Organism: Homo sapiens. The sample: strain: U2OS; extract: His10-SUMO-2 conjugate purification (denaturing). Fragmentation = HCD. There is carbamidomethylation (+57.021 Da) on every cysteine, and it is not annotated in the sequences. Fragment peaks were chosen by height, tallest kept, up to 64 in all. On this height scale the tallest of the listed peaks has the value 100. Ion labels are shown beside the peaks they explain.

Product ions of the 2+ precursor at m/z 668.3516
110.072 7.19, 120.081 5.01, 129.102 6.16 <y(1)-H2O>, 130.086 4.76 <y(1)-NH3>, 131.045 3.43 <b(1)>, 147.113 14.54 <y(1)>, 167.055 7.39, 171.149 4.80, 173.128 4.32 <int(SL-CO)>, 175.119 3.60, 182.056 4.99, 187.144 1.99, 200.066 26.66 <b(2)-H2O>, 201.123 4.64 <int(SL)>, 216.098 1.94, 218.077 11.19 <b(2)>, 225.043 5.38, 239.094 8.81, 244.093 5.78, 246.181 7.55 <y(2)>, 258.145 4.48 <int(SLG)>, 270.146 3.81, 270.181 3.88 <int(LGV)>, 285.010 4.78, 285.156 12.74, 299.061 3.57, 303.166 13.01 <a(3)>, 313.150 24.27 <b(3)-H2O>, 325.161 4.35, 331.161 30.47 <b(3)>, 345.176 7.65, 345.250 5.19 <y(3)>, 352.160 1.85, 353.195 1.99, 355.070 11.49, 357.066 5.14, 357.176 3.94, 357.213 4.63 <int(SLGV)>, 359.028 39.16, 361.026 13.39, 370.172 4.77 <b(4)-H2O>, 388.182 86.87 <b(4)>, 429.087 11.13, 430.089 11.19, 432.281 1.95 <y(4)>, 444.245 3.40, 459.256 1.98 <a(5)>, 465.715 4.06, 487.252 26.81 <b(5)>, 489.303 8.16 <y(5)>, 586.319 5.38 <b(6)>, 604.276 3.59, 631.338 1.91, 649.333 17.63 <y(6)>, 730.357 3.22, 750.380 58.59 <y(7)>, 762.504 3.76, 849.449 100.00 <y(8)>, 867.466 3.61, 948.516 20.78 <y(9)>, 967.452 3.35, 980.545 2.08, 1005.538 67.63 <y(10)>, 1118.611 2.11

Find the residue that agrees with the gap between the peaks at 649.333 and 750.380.
For a gap of 101.047, the match is threonine (T), with residue mass 101.048.

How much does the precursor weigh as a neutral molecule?
It comes to 1334.689 Da, via (m/z − 1.00728) × 2.

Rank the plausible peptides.
(carb)-SSLGVVTCGSVVK, 0.99

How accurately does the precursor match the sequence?
Computed m/z 668.3505, giving +1.7 ppm error.

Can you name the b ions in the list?
b1, b2, b3, b4, b5 and b6.

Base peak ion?
m/z 849.449 represents y(8), namely the last 8 residues (VTCGSVVK), charge 1+.

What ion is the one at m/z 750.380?
The ion at m/z 750.380 is y(7), corresponding to the last 7 residues (TCGSVVK), charge 1+.